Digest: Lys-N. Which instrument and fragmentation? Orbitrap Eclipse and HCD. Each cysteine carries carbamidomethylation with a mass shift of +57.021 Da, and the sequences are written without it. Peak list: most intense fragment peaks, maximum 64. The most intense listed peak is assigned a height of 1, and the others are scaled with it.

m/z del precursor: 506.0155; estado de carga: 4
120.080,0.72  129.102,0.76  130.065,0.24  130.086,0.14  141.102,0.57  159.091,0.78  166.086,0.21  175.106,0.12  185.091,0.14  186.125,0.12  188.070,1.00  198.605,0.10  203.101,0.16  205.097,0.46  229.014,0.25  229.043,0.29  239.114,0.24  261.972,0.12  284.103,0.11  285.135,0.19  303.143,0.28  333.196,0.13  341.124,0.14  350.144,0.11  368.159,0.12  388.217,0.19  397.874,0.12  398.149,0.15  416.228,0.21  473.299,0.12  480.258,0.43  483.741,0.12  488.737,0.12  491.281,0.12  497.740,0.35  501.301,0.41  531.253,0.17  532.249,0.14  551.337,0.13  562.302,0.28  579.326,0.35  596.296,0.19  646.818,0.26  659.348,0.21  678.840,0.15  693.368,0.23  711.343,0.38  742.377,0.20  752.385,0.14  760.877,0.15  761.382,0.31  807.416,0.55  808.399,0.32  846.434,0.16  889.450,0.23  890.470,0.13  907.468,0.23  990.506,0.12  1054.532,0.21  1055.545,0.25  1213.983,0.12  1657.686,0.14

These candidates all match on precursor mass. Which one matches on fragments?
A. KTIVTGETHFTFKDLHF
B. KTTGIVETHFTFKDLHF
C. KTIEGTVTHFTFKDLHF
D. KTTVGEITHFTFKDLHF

Answer: B
Ion matches (b and y): 11 for A, 13 for B, 10 for C and 10 for D.

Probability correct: 0.99
Explained peaks:
m/z 166.086: y1
m/z 303.143: y2
m/z 416.228: y3
m/z 531.253: y4
m/z 659.348: y5
m/z 907.468: y7
m/z 1054.532: y8
m/z 596.296: y9^2
m/z 646.818: y10^2
m/z 711.343: y11^2
m/z 760.877: y12^2
m/z 388.217: b4
m/z 501.301: b5
m/z 285.135: y2-18
m/z 889.450: y7-18
m/z 120.080: F immonium